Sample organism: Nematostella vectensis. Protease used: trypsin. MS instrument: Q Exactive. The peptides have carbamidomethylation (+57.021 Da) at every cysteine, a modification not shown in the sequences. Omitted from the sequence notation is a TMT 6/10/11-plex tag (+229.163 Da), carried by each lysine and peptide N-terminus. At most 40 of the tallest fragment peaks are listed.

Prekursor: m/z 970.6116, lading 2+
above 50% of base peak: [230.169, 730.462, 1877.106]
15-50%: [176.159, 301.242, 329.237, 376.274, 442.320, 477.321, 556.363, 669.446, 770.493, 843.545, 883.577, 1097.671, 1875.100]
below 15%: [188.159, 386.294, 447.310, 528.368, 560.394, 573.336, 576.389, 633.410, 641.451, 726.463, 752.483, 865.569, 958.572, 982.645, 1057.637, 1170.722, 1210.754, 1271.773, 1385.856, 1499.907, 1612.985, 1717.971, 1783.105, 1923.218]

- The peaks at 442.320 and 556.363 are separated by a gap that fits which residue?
  The gap equals 114.043 and corresponds to asparagine (N), which has a residue mass of 114.043.

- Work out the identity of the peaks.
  {"376.27": "y(1) +K", "477.32": "y(2) +T", "576.39": "y(3) +V", "633.41": "y(4) +G", "730.46": "y(5) +P", "843.55": "y(6) +L", "958.57": "y(7) +D", "1057.64": "y(8) +V", "1170.72": "y(9) +L", "1271.77": "y(10) +T", "329.24": "b(1) +V", "442.32": "b(2) +L", "556.36": "b(3) +N", "669.45": "b(4) +L", "770.49": "b(5) +T", "883.58": "b(6) +L", "982.65": "b(7) +V", "1097.67": "b(8) +D", "1210.75": "b(9) +L", "752.48": "b(5)-H2O", "865.57": "b(6)-H2O", "301.24": "a(1)", "528.37": "a(3)", "641.45": "a(4)", "230.17": "whole tag"}

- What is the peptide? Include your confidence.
  VLNLTLVDLPGVTK (99%)

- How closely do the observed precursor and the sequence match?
  The calculated value is m/z 970.6134, and the resulting error is -1.9 ppm.

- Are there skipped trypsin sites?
  No missed cleavages.

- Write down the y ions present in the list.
  y1, y2, y3, y4, y5, y6, y7, y8, y9 and y10.